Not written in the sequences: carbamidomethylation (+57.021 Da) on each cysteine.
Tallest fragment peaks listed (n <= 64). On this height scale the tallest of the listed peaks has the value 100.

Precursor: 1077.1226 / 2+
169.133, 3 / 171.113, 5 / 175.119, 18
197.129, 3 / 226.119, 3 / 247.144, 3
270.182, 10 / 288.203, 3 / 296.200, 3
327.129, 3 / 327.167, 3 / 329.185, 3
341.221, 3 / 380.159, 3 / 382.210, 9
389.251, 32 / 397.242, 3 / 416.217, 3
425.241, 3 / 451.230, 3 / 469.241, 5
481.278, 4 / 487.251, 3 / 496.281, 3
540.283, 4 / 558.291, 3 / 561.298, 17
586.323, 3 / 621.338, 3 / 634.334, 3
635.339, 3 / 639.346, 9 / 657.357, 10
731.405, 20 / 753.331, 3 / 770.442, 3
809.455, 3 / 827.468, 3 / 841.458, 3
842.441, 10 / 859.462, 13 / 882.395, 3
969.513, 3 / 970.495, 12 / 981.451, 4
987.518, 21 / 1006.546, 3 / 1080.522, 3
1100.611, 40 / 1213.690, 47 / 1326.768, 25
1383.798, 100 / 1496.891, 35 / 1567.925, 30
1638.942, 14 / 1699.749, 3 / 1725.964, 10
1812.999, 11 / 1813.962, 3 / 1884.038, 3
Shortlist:
* GIVASSAALGILLQQGIGDTIR | very strong, 99%
Mods: none; Formula: C94H165N27O30; Calculated monoisotopic mass: 2152.2216 Da; Intensity explained: 84%; Backbone bonds with an ion: 18 of 21; Measured neutral mass: 2152.231 Da
Peak assignments: b2 (171.113); y1 (175.119); b3 (270.182); y2 (288.203); b4 (341.221); y3 (389.251); y4-17 (487.251); y5 (561.298); b7 (586.323); b8-18 (639.346); b8 (657.357); y7 (731.405); b9 (770.442); b10-18 (809.455); b10 (827.468); y8-18 (841.458); y8-17 (842.441); y8 (859.462); y9-18 (969.513); y9-17 (970.495); y9 (987.518); y10 (1100.611); y11 (1213.690); y12 (1326.768); y13 (1383.798); y14 (1496.891); y15 (1567.925); y16 (1638.942); y17 (1725.964); y18 (1812.999); y19 (1884.038)

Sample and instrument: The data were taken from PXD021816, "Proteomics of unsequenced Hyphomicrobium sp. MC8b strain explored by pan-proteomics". The sample derives from Hyphomicrobium sp. MC8b. Differential label-free shotgun proteomics of the unsequenced dichloromethane-degrading bacterium Hyphomicrobium sp. MC8b grown with dichloromethane or methanol as sole carbon source (five biological replicates each in the study), searched against a pan-proteome database of 13 Hyphomicrobium genomes. The aim was to identify proteins needed for dichloromethane degradation, notably the DcmA dehalogenase. The sample: strain: MC8b; material: cells; medium: mineral minimal medium; time: exponential phase; genome: PRJEB40967. The enzyme used for digestion was trypsin. Which instrument? Q Exactive HF.